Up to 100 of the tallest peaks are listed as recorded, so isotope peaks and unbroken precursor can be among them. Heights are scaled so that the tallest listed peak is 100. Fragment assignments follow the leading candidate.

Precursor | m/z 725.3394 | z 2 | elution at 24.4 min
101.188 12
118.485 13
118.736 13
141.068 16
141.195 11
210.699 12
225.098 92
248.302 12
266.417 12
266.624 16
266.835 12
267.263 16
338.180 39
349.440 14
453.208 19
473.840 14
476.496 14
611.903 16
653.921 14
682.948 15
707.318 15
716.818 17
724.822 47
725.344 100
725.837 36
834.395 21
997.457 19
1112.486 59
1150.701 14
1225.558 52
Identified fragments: 225.098 b2+ | 338.180 b3+ | 453.208 b4+ | 716.818 prec-NH3++ | 834.395 y8+ | 997.457 y9+ | 1112.486 y10+ | 1225.558 y11+
ID: SHLDYSAQTGNTR
Confidence: very likely, 90%
Modified residues: none
Formula: C59H92N20O23
Calculated mass: 1448.6644 Da
Precursor error: -0.1 ppm
Matched intensity: 42%
From protein: BHLH domain-containing protein (AXG93_2535s1030, A0A176WSC2)
Measured neutral mass: 1448.664 Da

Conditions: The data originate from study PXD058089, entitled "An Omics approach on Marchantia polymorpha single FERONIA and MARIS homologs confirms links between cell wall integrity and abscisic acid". Sample source (organism): Marchantia polymorpha. Recorded for this sample: run type: fraction series; material: thallus with rhizoids; pooled conditions: Tak-1, Tak-2, Mpfer-1, Mpmri-1; extract: strong cation exchange fractionation; fraction: SCX fraction 8. Proteolysis: trypsin. Which instrument and fragmentation? Q Exactive Plus and HCD.